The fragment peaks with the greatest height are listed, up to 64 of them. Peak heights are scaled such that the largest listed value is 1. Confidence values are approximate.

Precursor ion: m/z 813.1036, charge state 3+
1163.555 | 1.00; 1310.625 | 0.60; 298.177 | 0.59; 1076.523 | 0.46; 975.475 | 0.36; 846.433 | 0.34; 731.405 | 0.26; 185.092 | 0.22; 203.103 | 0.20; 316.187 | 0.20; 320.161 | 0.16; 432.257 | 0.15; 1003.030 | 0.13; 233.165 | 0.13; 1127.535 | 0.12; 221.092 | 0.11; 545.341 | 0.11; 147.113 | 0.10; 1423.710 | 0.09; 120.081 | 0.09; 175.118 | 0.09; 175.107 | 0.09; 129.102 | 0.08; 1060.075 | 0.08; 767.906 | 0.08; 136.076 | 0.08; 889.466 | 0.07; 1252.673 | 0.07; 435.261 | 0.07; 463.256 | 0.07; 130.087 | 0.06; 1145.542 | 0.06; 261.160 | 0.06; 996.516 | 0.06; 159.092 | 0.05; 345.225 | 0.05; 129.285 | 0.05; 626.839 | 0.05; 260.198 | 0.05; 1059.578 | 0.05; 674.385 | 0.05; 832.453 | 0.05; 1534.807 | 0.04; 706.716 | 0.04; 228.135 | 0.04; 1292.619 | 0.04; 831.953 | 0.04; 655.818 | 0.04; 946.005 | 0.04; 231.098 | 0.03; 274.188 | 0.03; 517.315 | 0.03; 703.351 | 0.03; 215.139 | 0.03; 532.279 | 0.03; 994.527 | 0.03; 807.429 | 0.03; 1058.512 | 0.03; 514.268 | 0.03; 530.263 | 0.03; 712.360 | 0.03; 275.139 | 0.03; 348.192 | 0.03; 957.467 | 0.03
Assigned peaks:
147.113: y1 +K
260.198: y2 +I
517.315: y4 +AW
1252.673: y11
626.839: y11 2+
1534.807: y14 +PAN
767.906: y14 2+
831.953: y15 2+ +K
889.466: y16 2+ +D
946.005: y17 2+ +L
1003.030: y18 2+ +N
1059.578: y19 2+ +I
706.716: y19 3+
221.092: b2 +YG
320.161: b3 +V
996.516: b19 2+
129.102: y1-H2O
130.087: y1-NH3
994.527: y18-NH3 2+
530.263: b5-NH3
807.429: parent-NH3 3+
136.076: imm(Y)
159.092: imm(W)
832.453: y15 2+ iso1
1060.075: y19 2+ iso1
Top hit: YGVINLDKPANPSSHEVVAWIK
Est. probability: 99%
Mods: none
Calculated monoisotopic mass: 2436.2801 Da
Mass error: +3.6 ppm
Backbone bonds with an ion: 12 of 21
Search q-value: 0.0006
Stretches of unproven order: Y1-G2, P9-N11, P12-V18

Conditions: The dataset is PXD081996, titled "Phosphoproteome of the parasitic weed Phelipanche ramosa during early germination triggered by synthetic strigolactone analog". Recorded for this sample: organism: Phelipanche ramosa; material: seeds. For digestion, trypsin was used. Fragment spectra were generated by HCD and measured on Orbitrap Exploris 240.